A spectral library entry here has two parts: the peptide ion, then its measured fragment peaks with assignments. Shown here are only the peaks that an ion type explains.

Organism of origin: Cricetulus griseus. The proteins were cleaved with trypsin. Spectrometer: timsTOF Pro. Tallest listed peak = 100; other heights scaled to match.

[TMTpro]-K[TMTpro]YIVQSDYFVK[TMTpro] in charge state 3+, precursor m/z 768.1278
136.077	29	immonium Y
451.319	16	y1
550.388	16	y2
664.406	4	b6++
697.452	16	y3
737.507	7	b1
860.515	11	y4
1013.660	19	b3
1062.580	12	y6
1084.734	6	a4
1112.734	16	b4
1190.638	5	y7
1212.783	6	a5
1240.803	20	b5
1442.832	48	b7
1605.903	25	b8
1752.969	12	b9
2302.353	100	precursor
Confidence in the match: 99%

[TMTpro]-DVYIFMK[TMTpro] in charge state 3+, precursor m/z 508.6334
120.082	100	immonium F
136.077	78	immonium Y
420.240	46	b1
451.323	15	y1
491.315	12	a2
519.310	57	b2
582.358	8	y2
682.371	44	b3
795.448	8	b4
Confidence in the match: 99%

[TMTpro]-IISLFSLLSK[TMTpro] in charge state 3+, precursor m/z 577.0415
120.081	100	immonium F
390.303	10	a1
418.297	35	b1
531.381	17	b2
538.353	25	y2
590.422	6	a3
600.401	10	b3-H2O
618.409	46	b3
651.442	17	y3
713.481	13	b4-H2O
731.495	41	b4
Confidence in the match: 99%